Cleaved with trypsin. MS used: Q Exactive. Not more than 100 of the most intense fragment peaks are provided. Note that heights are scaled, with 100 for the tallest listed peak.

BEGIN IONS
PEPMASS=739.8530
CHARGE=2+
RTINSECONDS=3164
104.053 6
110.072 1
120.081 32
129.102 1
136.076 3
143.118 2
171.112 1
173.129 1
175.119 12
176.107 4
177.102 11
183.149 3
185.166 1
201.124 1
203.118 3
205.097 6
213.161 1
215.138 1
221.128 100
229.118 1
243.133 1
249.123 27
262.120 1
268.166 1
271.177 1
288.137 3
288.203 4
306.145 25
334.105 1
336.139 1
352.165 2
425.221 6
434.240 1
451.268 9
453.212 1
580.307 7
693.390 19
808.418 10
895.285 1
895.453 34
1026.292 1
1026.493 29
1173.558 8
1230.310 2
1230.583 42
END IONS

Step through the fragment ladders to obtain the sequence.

Neutral mass 1477.691 Da (precursor m/z 739.8530, 2+).

In the y series, reading runs from the C-terminus and begins at water plus a proton (19.018):
y1 175.119: +156.101 = R
y2 288.203: +113.084 = L/I
y3 451.268: +163.065 = Y
y4 580.307: +129.039 = E
y5 693.390: +113.083 = L/I
y6 808.418: +115.028 = D
y7 895.453: +87.035 = S
y8 1026.493: +131.040 = M
y9 1173.558: +147.065 = F
y10 1230.583: +57.025 = G
Gap between the last y ion and the whole peptide (MH+): 248.12 = maybe F + T; order not shown

b ladder, starting at 1.007 for a proton, read from the N-terminus:
b2 249.123: +248.116 = maybe F + T; order not shown
b3 306.145: +57.022 = G
b4 453.212: +147.067 = F

These singly charged ions give only part of the sequence: (248.116 Da)GFMSDLEYLR. L = Leu or Ile.

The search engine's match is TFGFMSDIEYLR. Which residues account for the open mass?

TF weighs 248.116, for the gap of 248.116.
The peptide's calculated mass is 1477.691 Da.

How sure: 99%
Peak annotations: Imm-M at 104.053, Imm-F at 120.081, Imm-Y at 136.076, y1 at 175.119, int FG-CO at 177.102, int DI-CO at 201.124, int FG at 205.097, int IE-CO at 215.138, a2 at 221.128, int DI at 229.118, int IE at 243.133, b2 at 249.123, y2-NH3 at 271.177, b3-H2O at 288.137, y2 at 288.203, b3 at 306.145, int MSD at 334.105, int GFM at 336.139, int FGF at 352.165, a4 at 425.221, y3-NH3 at 434.240, y3 at 451.268, b4 at 453.212, y4 at 580.307, y5 at 693.390, y6 at 808.418, y7 at 895.453, y8 at 1026.493, y9 at 1173.558, y10 at 1230.583